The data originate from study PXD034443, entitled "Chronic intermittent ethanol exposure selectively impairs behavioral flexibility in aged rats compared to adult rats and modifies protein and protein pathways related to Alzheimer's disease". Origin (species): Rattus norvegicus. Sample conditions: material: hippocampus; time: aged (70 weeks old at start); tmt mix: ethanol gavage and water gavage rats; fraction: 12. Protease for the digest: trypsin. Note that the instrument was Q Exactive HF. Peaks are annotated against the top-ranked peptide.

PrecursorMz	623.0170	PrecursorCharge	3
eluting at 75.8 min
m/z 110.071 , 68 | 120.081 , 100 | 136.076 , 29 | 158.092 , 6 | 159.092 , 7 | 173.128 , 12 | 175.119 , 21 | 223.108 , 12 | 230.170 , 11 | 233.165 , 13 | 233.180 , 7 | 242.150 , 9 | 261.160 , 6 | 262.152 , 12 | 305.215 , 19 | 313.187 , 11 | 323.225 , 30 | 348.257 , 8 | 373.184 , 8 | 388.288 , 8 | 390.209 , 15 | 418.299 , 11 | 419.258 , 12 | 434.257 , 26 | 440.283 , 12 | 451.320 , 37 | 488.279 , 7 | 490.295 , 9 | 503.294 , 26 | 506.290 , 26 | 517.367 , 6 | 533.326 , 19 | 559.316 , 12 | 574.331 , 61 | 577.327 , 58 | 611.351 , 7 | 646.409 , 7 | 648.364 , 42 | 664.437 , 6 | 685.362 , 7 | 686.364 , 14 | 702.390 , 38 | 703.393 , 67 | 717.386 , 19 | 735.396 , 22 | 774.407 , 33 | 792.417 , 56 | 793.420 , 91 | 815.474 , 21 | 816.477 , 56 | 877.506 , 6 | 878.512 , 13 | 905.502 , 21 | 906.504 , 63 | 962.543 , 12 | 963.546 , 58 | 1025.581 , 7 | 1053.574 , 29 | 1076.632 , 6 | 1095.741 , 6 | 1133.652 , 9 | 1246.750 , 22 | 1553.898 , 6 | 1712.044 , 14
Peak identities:
mz,ion
175.119,y1+
262.152,y2+
390.209,y3+
503.294,y4+
574.331,y5+
702.390,y6+
815.474,y7+
962.543,y8+
419.258,b1+
506.290,b2+
577.327,b3+
648.364,b4+
735.396,b5+
792.417,b6+
905.502,b7+
158.092,y1-NH3+
373.184,y3-NH3+
685.362,y6-NH3+
488.279,b2-H2O+
559.316,b3-H2O+
717.386,b5-H2O+
774.407,b6-H2O+
877.506,a7+
233.165,internal LF-CO
242.150,internal IQ
261.160,internal LF
313.187,internal IQA
120.081,immonium F
305.215,cleaved tag
Matches: {"[TMTpro]-NSAASGLFIQAIQSR": "99%"}
PTMs: a TMTpro tag on the N-terminus
Explained intensity: 47%
Protein: Huntingtin (Htt, P51111)
Protein positions: 1916-1930
Protein's organism: Rattus norvegicus
Order not fixed by the main ion series: none